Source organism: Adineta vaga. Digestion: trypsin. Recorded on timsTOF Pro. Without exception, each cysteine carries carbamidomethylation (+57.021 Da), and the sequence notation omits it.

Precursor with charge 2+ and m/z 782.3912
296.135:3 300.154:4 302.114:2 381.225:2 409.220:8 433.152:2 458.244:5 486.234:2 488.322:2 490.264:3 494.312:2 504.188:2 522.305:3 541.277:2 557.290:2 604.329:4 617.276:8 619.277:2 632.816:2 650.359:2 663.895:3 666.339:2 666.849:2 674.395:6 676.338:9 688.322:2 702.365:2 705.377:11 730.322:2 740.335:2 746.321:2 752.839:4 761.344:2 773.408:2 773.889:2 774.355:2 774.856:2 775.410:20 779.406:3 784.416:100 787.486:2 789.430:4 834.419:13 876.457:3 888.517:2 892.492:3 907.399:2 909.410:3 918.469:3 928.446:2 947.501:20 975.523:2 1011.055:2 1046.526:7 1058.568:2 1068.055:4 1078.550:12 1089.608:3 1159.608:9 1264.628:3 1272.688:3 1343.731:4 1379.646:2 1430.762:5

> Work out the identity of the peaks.
604.329: y6, 705.377: y7, 834.419: y8, 947.501: y9, 1078.550: y10, 1264.628: y11, 632.816: y11^2, 1379.646: y12, 300.154: b3, 486.234: b4, 617.276: b5, 433.152: internal DWM, 504.188: internal ADWM

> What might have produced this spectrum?
1) IADWMLETDGTALK [99%]